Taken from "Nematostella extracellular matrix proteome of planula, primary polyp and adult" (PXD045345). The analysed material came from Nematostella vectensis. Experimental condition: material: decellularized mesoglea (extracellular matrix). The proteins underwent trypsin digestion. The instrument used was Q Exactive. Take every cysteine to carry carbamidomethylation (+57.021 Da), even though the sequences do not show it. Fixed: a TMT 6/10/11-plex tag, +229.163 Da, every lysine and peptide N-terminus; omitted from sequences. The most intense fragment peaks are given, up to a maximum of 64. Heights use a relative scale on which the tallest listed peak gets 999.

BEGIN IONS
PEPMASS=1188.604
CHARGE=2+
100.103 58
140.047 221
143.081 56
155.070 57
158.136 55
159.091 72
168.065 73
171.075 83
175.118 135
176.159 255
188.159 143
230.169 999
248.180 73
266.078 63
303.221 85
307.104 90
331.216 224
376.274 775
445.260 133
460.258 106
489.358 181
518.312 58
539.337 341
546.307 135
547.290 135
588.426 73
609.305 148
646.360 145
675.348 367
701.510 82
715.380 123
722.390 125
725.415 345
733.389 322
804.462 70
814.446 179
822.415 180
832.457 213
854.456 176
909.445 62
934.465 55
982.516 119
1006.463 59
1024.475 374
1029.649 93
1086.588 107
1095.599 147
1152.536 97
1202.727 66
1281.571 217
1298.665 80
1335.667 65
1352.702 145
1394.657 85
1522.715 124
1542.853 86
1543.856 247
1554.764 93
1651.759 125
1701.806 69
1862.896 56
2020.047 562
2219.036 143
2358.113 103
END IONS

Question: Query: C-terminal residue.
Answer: Lysine (K)

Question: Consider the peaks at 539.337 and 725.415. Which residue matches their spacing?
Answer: Here the gap is 186.078, a match for tryptophan (W) with its residue mass of 186.079.

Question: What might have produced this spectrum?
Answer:
* NNTEFSETELQEWYK	85%

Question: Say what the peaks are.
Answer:
  230.17 tag ion
  376.27 y1+
  725.42 y3+
  539.34 y2+
  1281.57 b9+
  854.46 y4+
  1095.60 y6+
  1651.76 b12+
  1522.72 b11+
  982.52 y5+
  1152.54 b8+
  1394.66 b10+
  159.09 imm W
  909.45 y12++